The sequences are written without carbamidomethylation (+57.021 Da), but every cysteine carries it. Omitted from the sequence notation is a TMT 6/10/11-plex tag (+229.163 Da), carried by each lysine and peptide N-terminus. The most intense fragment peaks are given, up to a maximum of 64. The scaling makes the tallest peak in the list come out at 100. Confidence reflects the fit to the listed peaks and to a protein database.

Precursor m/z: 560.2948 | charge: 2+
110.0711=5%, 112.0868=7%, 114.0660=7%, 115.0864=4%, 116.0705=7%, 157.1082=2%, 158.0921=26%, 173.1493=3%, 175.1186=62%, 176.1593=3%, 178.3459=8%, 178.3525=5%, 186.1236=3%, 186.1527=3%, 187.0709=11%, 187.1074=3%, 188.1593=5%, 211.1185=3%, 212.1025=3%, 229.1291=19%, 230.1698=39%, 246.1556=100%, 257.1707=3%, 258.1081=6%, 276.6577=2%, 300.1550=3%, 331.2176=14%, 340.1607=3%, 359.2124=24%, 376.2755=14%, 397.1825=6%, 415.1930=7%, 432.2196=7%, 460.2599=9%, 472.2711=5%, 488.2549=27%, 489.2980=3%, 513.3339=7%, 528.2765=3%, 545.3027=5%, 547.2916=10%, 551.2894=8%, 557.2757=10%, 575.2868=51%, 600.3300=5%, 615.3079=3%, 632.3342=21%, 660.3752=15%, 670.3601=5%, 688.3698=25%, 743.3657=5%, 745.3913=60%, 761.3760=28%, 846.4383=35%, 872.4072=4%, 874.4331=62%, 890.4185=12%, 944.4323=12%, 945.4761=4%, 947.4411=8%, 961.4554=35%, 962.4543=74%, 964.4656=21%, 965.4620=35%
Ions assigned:
ion	m/z
y1	175.12
y2	246.16
y4	432.22
y5	545.30
y6	632.33
y7	761.38
b1	359.21
b2	488.25
b3	575.29
b4	688.37
b5	745.39
b6	874.43
b7	945.48
y1-H2O	157.11
y1-NH3	158.09
y2-NH3	229.13
y4-NH3	415.19
y5-NH3	528.28
y6-NH3	615.31
y7-H2O	743.37
b3-H2O	557.28
b4-H2O	670.36
a1	331.22
a2	460.26
a3	547.29
a4	660.38
a6	846.44
parent-H2O²⁺	551.29
int GE	187.07
int GEA	258.11
int LGE	300.16
imm R-NH3	112.09
intact tag	230.17
Candidate: EESLGEAR
P(correct): 0.99
PTMs: only the fixed ones; Calculated mass: 1118.5771 Da; Precursor mass error: -1.8 ppm; Explained intensity: 70%; Cleavages seen: 7 of 7; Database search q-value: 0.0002; Precursor neutral mass: 1118.575 Da

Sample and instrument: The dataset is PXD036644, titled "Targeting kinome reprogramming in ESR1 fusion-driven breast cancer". The study's record names Homo sapiens and Mus musculus. Experimental condition: material: patient-derived xenograft tumor; clinical group: ER-positive breast cancer; fraction: 04. Proteins were cut into peptides with trypsin. How were the spectra acquired? On LTQ Orbitrap, using HCD.